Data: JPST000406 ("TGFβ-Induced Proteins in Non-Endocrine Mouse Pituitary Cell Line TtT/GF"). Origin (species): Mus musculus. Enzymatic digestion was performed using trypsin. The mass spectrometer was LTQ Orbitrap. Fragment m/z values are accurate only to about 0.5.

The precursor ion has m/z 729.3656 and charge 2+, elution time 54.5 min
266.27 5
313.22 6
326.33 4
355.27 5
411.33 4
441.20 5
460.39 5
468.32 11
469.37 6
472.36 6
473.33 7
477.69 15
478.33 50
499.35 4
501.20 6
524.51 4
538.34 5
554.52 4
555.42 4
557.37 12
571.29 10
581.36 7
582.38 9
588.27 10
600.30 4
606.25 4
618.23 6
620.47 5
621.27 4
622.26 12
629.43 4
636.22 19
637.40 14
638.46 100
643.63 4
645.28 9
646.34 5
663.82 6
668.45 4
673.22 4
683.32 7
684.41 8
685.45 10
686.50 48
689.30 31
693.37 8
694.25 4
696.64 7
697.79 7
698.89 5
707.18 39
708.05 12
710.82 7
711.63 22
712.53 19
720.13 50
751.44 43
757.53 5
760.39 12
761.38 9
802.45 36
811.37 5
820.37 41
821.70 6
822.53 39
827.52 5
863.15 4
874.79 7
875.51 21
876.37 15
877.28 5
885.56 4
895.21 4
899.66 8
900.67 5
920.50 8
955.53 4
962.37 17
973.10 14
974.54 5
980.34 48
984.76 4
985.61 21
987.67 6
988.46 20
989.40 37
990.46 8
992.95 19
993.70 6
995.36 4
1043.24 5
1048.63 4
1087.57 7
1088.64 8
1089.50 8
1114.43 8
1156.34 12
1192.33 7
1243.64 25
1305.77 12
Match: TIEEYAIC(+57.02)PDLK(+6.02)
P(correct): 0.99
PTMs: carbamidomethylation on C8 and a heavy SILAC label on K12; Monoisotopic mass: 1456.7215 Da; Matched intensity: 49%; Protein: Phosphoglucomutase-1 (Pgm1, Q9D0F9); Location: 153-164; Species: Mus musculus
Fragment ions: 266.27 y2; 326.33 b3-H2O; 460.39 y4-H2O; 473.33 b4; 478.33 y4; 618.23 b5-H2O; 622.26 y10²⁺; 636.22 b5; 638.46 y5; 689.30 b6-H2O; 707.18 b6; 708.05 b6 M+1; 720.13 precursor-H2O²⁺; 751.44 y6; 802.45 b7-H2O; 820.37 b7; 822.53 y7; 962.37 b8-H2O; 980.34 b8; 985.61 y8; 1114.43 y9; 1243.64 y10; 1305.77 b11